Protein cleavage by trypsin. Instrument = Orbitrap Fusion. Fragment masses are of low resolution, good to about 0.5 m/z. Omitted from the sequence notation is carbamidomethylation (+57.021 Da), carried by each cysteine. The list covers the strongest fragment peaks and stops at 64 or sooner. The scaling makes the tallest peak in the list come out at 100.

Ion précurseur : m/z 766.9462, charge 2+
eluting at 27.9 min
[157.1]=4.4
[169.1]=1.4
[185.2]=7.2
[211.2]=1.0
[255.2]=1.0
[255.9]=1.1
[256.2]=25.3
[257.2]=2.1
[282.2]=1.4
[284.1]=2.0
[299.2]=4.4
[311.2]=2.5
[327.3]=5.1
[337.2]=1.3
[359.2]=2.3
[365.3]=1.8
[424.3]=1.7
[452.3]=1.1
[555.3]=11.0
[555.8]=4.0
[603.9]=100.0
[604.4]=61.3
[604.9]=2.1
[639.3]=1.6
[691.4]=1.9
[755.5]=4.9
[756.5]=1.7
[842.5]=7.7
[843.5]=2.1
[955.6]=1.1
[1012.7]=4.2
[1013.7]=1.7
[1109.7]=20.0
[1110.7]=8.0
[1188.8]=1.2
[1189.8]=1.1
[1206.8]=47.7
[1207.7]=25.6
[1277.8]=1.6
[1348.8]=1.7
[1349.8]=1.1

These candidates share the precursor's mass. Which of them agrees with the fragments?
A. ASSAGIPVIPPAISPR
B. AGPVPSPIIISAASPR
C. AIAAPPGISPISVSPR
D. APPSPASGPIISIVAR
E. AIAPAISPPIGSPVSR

Option C, AIAAPPGISPISVSPR.

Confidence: 0.99
Labelled peaks:
* 359.2 = y3+
* 755.5 = y7+
* 842.5 = y8+
* 1012.7 = y10+
* 1109.7 = y11+
* 555.3 = y11++
* 1206.8 = y12+
* 603.9 = y12++
* 185.2 = b2+
* 256.2 = b3+
* 327.3 = b4+
* 424.3 = b5+
* 691.4 = b8+
* 299.2 = a4+
* 756.5 = y7+ iso1
* 843.5 = y8+ iso1
* 1013.7 = y10+ iso1
* 1110.7 = y11+ iso1
* 1207.7 = y12+ iso1